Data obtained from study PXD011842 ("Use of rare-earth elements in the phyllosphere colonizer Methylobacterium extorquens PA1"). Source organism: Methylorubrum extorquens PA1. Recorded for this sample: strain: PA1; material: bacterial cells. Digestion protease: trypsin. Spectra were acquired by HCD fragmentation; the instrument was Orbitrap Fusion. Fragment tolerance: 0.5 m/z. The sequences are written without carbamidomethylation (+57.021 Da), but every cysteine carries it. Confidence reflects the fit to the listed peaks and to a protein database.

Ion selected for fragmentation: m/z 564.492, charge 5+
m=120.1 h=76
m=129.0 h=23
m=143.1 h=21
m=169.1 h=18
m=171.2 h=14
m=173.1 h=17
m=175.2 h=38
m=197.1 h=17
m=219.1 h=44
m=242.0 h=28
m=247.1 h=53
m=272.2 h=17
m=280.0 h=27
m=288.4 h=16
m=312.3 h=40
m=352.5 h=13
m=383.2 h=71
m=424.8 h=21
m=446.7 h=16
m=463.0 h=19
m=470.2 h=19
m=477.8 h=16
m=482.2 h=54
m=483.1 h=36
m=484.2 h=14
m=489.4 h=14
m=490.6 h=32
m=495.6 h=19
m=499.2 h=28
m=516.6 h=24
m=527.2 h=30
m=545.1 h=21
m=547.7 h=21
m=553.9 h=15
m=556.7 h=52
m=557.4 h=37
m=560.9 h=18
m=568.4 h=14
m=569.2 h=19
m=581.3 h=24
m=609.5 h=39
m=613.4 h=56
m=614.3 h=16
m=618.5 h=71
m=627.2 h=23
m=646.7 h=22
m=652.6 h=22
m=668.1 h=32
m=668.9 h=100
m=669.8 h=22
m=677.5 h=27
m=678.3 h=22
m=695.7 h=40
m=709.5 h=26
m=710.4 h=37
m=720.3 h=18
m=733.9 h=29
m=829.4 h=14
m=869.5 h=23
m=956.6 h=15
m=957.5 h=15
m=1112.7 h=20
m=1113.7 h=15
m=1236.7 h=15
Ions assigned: 175.2 is y1 | 312.3 is y2 | 383.2 is y3 | 482.2 is y4 | 581.3 is y5 | 709.5 is y6 | 869.5 is y7 | 499.2 is y8++ | 1112.7 is y9 | 613.4 is y10++ | 247.1 is b2 | 463.0 is b4 | 720.3 is b7 | 956.6 is b9 | 527.2 is b10++ | 627.2 is b12++ | 618.5 is b12-H2O++ | 219.1 is a2 | 829.4 is a8 | 556.7 is y9++ or y14+++ | 120.1 is Imm-F | 1113.7 is y9 isotope
Proposed sequence: VFTDAGEHVPVTVLQIDQCQVVAHR (prob. 99%)
PTMs: only the fixed ones
Molecular formula: C123H196N36O38S
Calculated monoisotopic mass: 2817.4232 Da
Explained intensity: 45%
Bonds covered: 16 of 24
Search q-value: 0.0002
From protein: Large ribosomal subunit protein uL3 (rplC, A9W4Q1)
Location: 15-39
Precursor neutral mass: 2817.424 Da
Stretches of unproven order: V1-F2, T3-D4, A5-E7, H8-V9, V11-T12, V13-Q15